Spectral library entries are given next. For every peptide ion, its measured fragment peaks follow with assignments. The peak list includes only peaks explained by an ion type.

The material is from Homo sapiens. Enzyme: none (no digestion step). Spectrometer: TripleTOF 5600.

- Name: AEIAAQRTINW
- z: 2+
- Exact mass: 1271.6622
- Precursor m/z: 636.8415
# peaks
201.09 65 "b2"
205.09 26 "y1"
314.17 24 "b3"
689.37 24 "y5"
817.42 44 "y6"
888.47 50 "y7"
926.54 29 "a9"
954.54 52 "b9"
959.50 100 "y8"
1068.57 59 "b10"
1072.61 43 "y9"
How sure: 99%

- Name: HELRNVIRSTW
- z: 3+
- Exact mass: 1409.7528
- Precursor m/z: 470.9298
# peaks
110.07 40 "imm. H"
159.09 9 "imm. W"
239.12 9 "a2"
267.11 10 "b2"
268.65 8 "b4 2+"
375.21 12 "b6 2+"
431.75 6 "b7 2+"
544.32 32 "b9-H2O 2+"
549.27 7 "y4"
572.83 60 "y9 2+"
637.36 100 "y10 2+"
662.36 11 "y5"
749.42 17 "b6"
875.48 7 "y7"
1001.57 9 "b8-NH3"
1255.70 17 "y10-H2O"
1273.69 13 "y10"
How sure: 99%

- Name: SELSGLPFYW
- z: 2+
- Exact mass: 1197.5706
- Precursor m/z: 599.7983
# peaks
86.10 15 "imm. L/I"
136.08 44 "imm. Y"
159.09 22 "imm. W"
189.09 10 "a2"
205.10 100 "y1"
217.08 61 "b2"
217.13 50 "internal-PF-CO"
245.13 67 "internal-PF"
258.15 11 "internal-LSG"
330.17 10 "b3"
368.16 87 "y2"
408.19 52 "internal-PFY"
456.21 37 "b5-H2O"
474.22 13 "b5"
559.31 10 "a6"
569.29 19 "b6-H2O"
587.30 26 "b6"
612.29 52 "y4"
831.42 7 "b8"
How sure: 99%

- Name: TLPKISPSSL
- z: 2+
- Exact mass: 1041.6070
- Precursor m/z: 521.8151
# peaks
86.10 18 "imm. L/I"
187.14 100 "a2"
201.12 8 "y2-H2O"
215.14 18 "b2"
219.13 7 "y2"
226.15 11 "internal-PK"
339.24 7 "internal-LPK"
403.22 6 "y4"
426.27 13 "internal-PKIS"
490.25 6 "y5"
610.36 5 "internal-PKISPS"
810.47 5 "y8-H2O"
828.48 56 "y8"
911.52 4 "b9"
How sure: 99%

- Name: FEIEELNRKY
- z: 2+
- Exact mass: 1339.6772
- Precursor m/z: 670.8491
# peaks
120.08 50 "imm. F"
249.12 100 "a2"
277.11 38 "b2"
467.24 11 "y7-H2O 2+"
532.79 52 "y8 2+"
580.32 21 "y4"
693.40 34 "y5"
822.44 40 "y6"
951.49 50 "y7"
1064.57 48 "y8"
1193.61 14 "y9"
How sure: 99%